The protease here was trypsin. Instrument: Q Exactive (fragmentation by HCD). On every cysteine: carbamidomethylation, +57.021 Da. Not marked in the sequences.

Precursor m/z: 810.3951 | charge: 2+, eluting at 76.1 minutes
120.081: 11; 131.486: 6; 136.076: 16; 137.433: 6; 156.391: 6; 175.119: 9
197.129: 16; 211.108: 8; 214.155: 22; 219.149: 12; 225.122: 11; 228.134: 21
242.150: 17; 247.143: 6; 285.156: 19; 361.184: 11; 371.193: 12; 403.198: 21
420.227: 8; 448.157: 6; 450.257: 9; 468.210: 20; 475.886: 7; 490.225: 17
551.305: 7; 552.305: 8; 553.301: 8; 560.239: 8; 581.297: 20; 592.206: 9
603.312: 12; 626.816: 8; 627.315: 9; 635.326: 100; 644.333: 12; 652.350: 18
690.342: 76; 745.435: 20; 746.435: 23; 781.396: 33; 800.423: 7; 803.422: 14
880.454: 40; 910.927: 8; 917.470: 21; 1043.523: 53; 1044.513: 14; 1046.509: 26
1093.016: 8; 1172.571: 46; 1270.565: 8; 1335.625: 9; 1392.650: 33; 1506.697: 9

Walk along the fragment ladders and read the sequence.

A precursor at m/z 810.3951 with charge 2+ means a neutral mass of 1618.776 Da.

y ions in order from the C-terminus, measured from water plus a proton (19.018):
y 450.257: +431.239 = an unread stretch
y 551.305: +101.048 = T
y 652.350: +101.045 = T
y 781.396: +129.046 = E
y 880.454: +99.058 = V
y 1043.523: +163.069 = Y
y 1172.571: +129.048 = E
y 1335.625: +163.054 = Y
y 1392.650: +57.025 = G
y 1506.697: +114.047 = N
What remains between the final y ion and the whole peptide (MH+)? 113.09 = L/I

b-ion series, N-terminus onward, starting at 1.007 (a proton):
b2 228.134: +227.127 = a gap (could be A + R, or L/I + N, or Q + V, in either order)
b3 285.156: +57.022 = G

Putting the steps together: LNGYEYVETT(431.239 Da). This is not a full sequence. Leu and Ile weigh the same, so both are written L.

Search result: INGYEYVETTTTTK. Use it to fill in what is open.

TTTK accounts for the 431.239 gap (calc. 431.238).
Peptide mass: 1618.773 Da (calculated).

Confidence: high, 99%
Peak identities:
imm. Y	136.076
b2-NH3	211.108
b2	228.134
b3	285.156
y4	450.257
y5	551.305
b5-NH3	560.239
y6-NH3	635.326
y6	652.350
y7	781.396
y8	880.454
y9	1043.523
y10	1172.571
y11	1335.625
y12	1392.650
y13	1506.697